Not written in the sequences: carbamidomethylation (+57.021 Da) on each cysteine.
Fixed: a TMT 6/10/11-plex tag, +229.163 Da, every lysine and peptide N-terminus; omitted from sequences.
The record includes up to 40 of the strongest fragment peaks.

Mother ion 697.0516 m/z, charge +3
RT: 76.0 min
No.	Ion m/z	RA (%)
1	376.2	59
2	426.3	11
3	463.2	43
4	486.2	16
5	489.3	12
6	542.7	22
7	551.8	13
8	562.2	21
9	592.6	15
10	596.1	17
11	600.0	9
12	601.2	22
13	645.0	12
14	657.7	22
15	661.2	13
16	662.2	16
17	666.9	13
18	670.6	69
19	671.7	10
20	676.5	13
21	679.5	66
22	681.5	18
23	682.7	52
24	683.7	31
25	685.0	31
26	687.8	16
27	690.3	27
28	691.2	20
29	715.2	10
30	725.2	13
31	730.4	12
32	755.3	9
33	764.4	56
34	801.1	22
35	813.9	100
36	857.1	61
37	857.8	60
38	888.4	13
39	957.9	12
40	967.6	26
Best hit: MQTENLGVVYYVSK
ID confidence: fairly high, 90%
Modified residues: only the fixed ones | Mass error: -0.1 ppm | Cleavages seen: 7 of 13 | Taxon: Mus musculus | Neutral mass: 2088.133 Da
Assignments: 376.2: y1 +K; 463.2: y2 +S; 725.2: y4 +YV; 888.4: y5 +Y; 801.1: y12^2; 489.3: b2 +MQ; 551.8: b8^2; 601.2: b9^2 +V; 682.7: b10^2 +Y; 764.4: b11^2 +Y; 813.9: b12^2 +V; 857.1: b13^2 +S; 542.7: b8-H2O^2; 755.3: b11-H2O^2; 562.2: y3 or a3

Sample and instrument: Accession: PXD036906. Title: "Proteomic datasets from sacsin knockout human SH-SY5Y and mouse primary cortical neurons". This one is from Mus musculus. The enzyme used for digestion was trypsin. How were the ions fragmented? By CID. Low-resolution MS/MS; allow 0.5 m/z on fragment masses.